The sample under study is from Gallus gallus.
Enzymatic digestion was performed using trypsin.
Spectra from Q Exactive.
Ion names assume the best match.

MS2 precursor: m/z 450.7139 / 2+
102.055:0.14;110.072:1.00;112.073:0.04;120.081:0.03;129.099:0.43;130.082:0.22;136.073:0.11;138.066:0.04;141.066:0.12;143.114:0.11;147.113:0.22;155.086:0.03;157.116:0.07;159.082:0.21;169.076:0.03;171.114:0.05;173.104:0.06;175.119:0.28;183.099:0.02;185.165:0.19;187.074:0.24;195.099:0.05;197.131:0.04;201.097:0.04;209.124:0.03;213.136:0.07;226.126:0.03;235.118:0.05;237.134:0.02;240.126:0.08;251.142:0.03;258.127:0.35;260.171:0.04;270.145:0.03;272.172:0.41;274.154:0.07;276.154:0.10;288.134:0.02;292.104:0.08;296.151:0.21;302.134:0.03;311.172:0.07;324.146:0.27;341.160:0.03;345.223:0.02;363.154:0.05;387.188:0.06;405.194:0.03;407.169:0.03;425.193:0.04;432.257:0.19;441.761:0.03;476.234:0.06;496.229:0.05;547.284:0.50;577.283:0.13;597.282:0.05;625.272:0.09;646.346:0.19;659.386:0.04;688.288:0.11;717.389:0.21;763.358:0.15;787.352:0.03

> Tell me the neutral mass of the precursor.
Computed: 899.413 Da. Method: (m/z − 1.00728) × 2.

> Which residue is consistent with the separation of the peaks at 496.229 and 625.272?
Gap 129.043: glutamate (E), residue mass 129.043.

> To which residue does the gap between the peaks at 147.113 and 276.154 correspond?
A difference of 129.041 is observed; it matches glutamate (E), residue mass 129.043.

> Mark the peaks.
147.113 y1 +K | 276.154 y2 +E | 405.194 y3 +E | 476.234 y4 +A | 577.283 y5 +T | 763.358 y6 +W | 324.146 b2 +HW | 425.193 b3 +T | 496.229 b4 +A | 625.272 b5 +E | 387.188 y3-H2O | 296.151 a2 | 302.134 internal TAE | 102.055 imm. E | 110.072 imm. H

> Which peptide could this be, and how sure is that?
HWTAEEK
How sure: 0.99

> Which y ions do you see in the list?
y1, y2, y3, y4, y5 and y6.